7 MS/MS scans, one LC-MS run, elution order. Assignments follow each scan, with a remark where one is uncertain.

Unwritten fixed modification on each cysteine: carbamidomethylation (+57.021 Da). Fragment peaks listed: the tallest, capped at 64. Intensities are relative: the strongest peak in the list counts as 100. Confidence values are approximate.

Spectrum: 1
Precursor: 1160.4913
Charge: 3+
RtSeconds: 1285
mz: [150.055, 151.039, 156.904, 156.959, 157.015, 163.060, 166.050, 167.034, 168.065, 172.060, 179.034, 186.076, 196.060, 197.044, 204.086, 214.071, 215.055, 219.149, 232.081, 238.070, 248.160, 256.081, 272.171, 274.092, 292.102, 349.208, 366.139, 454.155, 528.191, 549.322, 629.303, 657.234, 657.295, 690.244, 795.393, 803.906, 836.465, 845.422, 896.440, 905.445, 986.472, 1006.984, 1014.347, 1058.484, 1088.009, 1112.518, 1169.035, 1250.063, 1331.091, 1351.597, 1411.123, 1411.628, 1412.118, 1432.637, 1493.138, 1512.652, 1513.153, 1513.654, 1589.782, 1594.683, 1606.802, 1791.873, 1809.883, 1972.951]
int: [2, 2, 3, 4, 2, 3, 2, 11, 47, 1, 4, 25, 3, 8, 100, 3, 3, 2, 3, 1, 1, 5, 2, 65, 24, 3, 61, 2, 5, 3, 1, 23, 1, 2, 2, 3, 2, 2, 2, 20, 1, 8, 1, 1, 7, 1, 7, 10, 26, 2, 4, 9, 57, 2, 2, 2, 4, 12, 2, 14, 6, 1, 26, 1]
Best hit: FVEGSHN[Glycan:HexNAc3Hex6NeuAc1]STVSLTTK
Confidence: 0.90
Runners-up: none
Precursor mass error: +0.5 ppm
Cleavages seen: 5 of 14
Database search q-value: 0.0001
Order taken from the database: F1-H6, S8-V10, S11-L12, T14-K15
What each peak is:
168.065	ox HexNAc-2H2O
186.076	ox HexNAc-H2O
204.086	ox HexNAc
219.149	a2
248.160	y2
274.092	ox NeuAc-H2O
292.102	ox NeuAc
349.208	y3
366.139	ox HexHexNAc
528.191	ox Hex2HexNAc
549.322	y5
629.303	a6
657.234	ox HexHexNAcNeuAc
657.295	b6
803.906	Y0++
836.465	y8
905.445	Y1++
1006.984	Y2++
1058.484	b10
1088.009	Y3++
1169.035	Y4++
1250.063	Y5++
1606.802	Y0
1809.883	Y1

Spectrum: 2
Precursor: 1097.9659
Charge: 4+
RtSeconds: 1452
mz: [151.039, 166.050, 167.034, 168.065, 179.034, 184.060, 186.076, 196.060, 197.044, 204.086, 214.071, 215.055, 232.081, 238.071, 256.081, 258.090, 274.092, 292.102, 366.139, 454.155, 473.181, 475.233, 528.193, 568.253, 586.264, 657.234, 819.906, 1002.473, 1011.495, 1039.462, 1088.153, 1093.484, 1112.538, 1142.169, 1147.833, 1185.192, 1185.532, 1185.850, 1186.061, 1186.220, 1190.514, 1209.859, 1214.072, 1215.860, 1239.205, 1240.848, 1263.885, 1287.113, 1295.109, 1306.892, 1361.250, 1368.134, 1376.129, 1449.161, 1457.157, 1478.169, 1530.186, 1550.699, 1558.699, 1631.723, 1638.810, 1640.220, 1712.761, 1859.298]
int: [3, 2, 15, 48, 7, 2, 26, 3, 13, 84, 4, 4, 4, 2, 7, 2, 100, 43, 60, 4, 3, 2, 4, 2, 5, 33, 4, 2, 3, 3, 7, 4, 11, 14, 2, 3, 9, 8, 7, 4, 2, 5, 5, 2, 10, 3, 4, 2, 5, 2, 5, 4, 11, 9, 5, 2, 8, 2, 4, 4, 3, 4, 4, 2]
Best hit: unassigned

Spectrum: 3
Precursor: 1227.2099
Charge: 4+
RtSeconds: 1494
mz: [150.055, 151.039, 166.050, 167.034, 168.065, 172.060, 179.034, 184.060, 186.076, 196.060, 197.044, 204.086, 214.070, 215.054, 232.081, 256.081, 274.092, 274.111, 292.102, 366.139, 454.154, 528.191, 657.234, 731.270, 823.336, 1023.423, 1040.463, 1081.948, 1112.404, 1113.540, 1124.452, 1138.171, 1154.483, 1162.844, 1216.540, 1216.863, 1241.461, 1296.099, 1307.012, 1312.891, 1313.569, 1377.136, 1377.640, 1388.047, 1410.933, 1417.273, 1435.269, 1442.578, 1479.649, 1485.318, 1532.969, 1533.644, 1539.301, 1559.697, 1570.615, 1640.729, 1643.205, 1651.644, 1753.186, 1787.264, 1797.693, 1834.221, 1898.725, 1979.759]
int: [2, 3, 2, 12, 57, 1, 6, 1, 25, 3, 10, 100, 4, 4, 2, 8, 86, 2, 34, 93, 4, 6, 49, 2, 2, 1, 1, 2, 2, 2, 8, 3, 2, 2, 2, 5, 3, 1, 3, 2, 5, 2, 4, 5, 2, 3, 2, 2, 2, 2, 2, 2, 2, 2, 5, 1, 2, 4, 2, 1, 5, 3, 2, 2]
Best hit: ISN[Glycan:HexNAc5Hex6NeuAc3]SSDTVECECSENWK
Confidence: 0.90
Runners-up: none
Precursor mass error: -0.9 ppm
Cleavages seen: 4 of 16
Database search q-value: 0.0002
Order taken from the database: I1-V8, C10-E11, C12-W16
What each peak is:
168.065	ox HexNAc-2H2O
186.076	ox HexNAc-H2O
204.086	ox HexNAc
274.092	ox NeuAc-H2O
292.102	ox NeuAc
366.139	ox HexHexNAc
528.191	ox Hex2HexNAc
657.234	ox HexHexNAcNeuAc
823.336	y6
1112.404	y8
1124.452	Y1++
1241.461	y9
1307.012	Y3++
1388.047	Y4++
1898.725	b16

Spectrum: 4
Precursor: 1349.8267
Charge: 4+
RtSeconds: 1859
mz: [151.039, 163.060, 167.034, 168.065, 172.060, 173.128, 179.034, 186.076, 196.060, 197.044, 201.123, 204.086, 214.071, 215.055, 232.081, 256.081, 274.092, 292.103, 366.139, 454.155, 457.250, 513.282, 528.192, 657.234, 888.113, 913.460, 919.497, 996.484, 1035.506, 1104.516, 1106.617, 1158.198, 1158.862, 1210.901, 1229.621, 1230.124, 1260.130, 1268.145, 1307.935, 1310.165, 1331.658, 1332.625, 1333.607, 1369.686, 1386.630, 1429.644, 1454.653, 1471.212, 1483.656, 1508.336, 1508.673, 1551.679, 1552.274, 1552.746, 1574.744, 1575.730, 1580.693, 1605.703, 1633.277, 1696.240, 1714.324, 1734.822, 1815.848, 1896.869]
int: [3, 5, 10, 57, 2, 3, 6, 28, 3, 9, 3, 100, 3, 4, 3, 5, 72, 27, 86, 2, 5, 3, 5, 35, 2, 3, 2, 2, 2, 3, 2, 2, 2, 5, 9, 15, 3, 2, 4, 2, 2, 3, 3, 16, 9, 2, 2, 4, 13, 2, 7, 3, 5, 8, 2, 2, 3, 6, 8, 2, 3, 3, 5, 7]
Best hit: no confident match

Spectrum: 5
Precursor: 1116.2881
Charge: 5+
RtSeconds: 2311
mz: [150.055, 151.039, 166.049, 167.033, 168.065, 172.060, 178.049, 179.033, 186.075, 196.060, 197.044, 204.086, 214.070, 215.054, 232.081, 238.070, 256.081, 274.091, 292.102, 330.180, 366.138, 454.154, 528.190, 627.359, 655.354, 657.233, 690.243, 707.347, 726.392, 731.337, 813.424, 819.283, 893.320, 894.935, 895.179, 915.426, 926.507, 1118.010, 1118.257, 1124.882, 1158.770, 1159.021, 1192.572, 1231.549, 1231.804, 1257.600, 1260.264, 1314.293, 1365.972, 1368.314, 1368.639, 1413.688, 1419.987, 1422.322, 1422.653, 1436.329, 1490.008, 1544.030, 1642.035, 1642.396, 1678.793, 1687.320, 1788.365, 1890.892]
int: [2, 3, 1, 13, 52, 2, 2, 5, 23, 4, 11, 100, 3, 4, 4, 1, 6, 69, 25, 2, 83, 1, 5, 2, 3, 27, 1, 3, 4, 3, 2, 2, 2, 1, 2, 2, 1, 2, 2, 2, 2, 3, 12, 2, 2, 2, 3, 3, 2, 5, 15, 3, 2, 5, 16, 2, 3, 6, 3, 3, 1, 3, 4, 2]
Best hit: FSLLGHASISCTVEN[Glycan:HexNAc4Hex5NeuAc2]ETIGVWRPSPPTCEK
Confidence: 0.90
Runners-up: none
Precursor mass error: +0.7 ppm
Cleavages seen: 8 of 29
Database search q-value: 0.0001
Order taken from the database: F1-H6, S10-I18, G19-V20, W21-R22, P23-S24, P25-K30
What each peak is:
168.065	ox HexNAc-2H2O
186.075	ox HexNAc-H2O
204.086	ox HexNAc
274.091	ox NeuAc-H2O
292.102	ox NeuAc
330.180	b3-H2O
366.138	ox HexHexNAc
528.190	ox Hex2HexNAc
627.359	a6
655.354	b6
657.233	ox HexHexNAcNeuAc
707.347	y12++
726.392	b7
731.337	y6
813.424	b8
915.426	y8
926.507	b9
1124.882	Y0+++
1192.572	Y1+++
1257.600	y10
1260.264	Y2+++
1314.293	Y3+++
1413.688	y12
1422.322	Y5+++
1422.653	Y5+++ isotope
1788.365	Y1++

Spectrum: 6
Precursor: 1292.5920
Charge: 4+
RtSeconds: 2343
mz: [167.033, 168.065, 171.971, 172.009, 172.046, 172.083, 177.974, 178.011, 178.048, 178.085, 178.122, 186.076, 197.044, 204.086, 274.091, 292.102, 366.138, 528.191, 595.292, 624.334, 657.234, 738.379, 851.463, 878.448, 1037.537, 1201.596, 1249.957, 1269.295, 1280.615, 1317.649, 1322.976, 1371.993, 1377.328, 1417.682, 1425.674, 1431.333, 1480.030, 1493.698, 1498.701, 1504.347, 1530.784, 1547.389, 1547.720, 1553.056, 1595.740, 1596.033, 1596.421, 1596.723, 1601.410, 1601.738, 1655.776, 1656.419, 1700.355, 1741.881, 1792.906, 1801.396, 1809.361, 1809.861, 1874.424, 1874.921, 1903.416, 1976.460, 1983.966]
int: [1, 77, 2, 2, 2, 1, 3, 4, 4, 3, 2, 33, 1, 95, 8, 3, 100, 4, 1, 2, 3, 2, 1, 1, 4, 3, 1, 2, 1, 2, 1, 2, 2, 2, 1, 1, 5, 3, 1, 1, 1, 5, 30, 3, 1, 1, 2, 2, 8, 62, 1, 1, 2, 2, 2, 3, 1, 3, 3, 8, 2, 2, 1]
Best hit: EEQYNSTYRVVSVLTVLHQDWLNGKEYK, glycosylated (about 1769 Da of glycan, composition uncertain)
Confidence: 0.90
Runners-up: none
What each peak is:
168.065	ox HexNAc-2H2O
186.076	ox HexNAc-H2O
204.086	ox HexNAc
366.138	ox HexHexNAc
528.191	ox Hex2HexNAc
624.334	y5
738.379	y6
851.463	y7
1037.537	y8
1249.957	Y1+Fuc+++
1280.615	y10
1317.649	Y2+Fuc+++
1322.976	Y3+++
1417.682	y11
1530.784	y12
1801.396	Y1++
1874.424	Y1+Fuc++
1874.921	Y1+Fuc++ isotope
1983.966	Y3++

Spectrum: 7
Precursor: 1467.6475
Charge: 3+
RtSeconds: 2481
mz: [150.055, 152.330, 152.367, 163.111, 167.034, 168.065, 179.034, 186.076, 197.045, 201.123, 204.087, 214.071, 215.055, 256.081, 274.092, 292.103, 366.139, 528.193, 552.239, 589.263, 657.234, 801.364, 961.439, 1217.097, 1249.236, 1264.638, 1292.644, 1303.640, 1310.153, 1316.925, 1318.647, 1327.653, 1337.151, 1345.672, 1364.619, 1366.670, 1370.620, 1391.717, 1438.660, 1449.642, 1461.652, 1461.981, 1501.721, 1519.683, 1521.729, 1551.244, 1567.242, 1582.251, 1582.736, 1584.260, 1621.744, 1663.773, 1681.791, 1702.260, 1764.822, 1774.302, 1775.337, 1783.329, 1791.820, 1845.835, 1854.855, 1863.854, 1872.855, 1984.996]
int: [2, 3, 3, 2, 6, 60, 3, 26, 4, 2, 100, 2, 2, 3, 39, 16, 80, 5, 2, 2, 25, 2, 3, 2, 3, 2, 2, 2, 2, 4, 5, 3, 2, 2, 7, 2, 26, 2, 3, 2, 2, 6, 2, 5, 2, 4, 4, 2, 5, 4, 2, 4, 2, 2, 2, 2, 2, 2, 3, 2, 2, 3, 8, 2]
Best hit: no peptide assigned

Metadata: Proteins were cut into peptides with trypsin. MS2 fragmentation method: HCD.